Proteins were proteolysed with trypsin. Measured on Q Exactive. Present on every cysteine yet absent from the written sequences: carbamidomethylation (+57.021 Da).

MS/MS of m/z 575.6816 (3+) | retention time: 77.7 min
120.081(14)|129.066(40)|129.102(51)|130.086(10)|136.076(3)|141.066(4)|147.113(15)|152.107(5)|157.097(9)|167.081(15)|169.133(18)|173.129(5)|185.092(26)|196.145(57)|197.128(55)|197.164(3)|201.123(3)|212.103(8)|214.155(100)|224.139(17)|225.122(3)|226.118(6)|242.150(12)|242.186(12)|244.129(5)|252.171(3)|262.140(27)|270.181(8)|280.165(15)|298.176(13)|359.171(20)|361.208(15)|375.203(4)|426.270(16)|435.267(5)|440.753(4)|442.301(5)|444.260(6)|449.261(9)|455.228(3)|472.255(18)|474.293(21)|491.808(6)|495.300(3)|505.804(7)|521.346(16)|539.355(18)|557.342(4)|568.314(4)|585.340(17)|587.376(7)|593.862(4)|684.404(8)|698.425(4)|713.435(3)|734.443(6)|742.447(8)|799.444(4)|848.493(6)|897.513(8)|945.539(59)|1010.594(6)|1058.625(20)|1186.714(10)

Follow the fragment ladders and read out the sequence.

Precursor: m/z 575.6816; charge: 3+; neutral mass: 1724.023 Da.

The y series is read from the C-terminus and starts from water plus a proton (19.018):
y1 147.113: +128.095 = K
y2 262.140: +115.027 = D
y3 361.208: +99.068 = V
y4 474.293: +113.085 = L/I
y5 587.376: +113.083 = L/I
y6 734.443: +147.067 = F
y7 848.493: +114.050 = N
y8 945.539: +97.046 = P
y9 1058.625: +113.086 = L/I
y10 1186.714: +128.089 = K
Between the last y ion and the whole peptide (MH+): 538.32 = residues left unassigned

Combined: [538.32]KLPNFLLVDK. These steps give only the mass of each gap. Mass does not tell L from I, so L stands for either.

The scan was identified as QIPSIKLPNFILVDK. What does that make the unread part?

- QIPSI: calculated 538.311, observed 538.32
The peptide's calculated mass is 1724.024 Da.

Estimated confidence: high, 99%
Marked peaks:
y1	147.113
y2	262.140
y3	361.208
y4	474.293
y5	587.376
y6	734.443
y7	848.493
y8	945.539
y9	1058.625
y10	1186.714
y10²⁺	593.862
y13²⁺	742.447
y13³⁺	495.300
b2	242.150
y1-H2O	129.102
y1-NH3	130.086
y2-H2O	244.129
b2-H2O	224.139
b2-NH3	225.122
a2	214.155
internal-PS-CO	157.097
internal-PS-H2O	167.081
internal-SI-CO	173.129
internal-PS	185.092
internal-SI	201.123
internal-PN	212.103
internal-IK	242.186
internal-IPS-H2O	280.165
internal-IPS	298.176
internal-PNF	359.171
internal-NFI	375.203
internal-PSIK	426.270
internal-SIKL	442.301
internal-LPNF	472.255
internal-PSIKL	539.355
internal-PNFIL	585.340
internal-PNFILV	684.404
imm(F)	120.081